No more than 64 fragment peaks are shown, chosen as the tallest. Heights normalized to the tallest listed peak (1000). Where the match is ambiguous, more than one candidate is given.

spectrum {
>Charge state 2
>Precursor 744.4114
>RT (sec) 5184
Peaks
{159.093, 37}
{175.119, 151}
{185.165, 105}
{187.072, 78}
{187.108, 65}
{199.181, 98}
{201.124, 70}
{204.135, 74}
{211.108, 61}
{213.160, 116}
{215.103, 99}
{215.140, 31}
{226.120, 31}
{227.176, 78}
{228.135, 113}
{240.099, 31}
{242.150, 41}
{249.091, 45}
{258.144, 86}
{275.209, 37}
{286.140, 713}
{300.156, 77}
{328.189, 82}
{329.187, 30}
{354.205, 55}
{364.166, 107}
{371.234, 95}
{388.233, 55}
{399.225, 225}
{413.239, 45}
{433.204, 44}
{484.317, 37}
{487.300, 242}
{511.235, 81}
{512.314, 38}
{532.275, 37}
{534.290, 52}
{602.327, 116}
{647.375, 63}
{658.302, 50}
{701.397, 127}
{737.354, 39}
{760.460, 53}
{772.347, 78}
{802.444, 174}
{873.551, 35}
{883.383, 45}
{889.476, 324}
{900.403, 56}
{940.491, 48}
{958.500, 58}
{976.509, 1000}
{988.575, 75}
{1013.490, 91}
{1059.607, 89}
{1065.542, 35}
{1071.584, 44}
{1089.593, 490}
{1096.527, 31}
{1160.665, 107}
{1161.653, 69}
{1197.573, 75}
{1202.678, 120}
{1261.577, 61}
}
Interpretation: ADVLLSSTVDVNVR
Assignment confidence: 90%
PTMs: none
Elemental formula: C63H110N18O23
Theoretical neutral mass: 1486.7991 Da
Error: +6.1 ppm
Share of listed intensity explained: 65%
Backbone bonds with an ion: 11 of 13
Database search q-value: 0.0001
Measured neutral mass: 1486.808 Da
Order not fixed by the main ion series: A1-D2, N12-V13
Peak assignments: y1 175.119, internal VL-CO 185.165, b2 187.072, internal LL-CO 199.181, internal LS 201.124, internal VL 213.160, internal LL 227.176, a3 258.144, b3 286.140, y3 388.233, b4 399.225, a5 484.317, y4 487.300, b5 512.314, y5 602.327, y6 701.397, y7 802.444, y8 889.476, y9-H2O 958.500, y9 976.509, y10-H2O 1071.584, y10 1089.593, y11 1202.678
Looks chimeric with: VDITADIILSGDKK (2+, m/z 744.42): b2 215.103, y2 275.209, b3 328.189, y5 534.290, y6 647.375, y7 760.460, y9 988.575, y10 1059.607

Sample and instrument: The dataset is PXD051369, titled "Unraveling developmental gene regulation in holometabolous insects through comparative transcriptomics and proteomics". The sample derives from Bombyx mori. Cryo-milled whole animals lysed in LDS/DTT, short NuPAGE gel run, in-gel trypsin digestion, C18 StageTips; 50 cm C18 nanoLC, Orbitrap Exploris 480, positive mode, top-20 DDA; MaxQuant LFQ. The sample: material: whole animal; time: egg, freshly laid (white); stage: egg. The digesting enzyme was trypsin. Data were collected with HCD fragmentation on Orbitrap Exploris 480.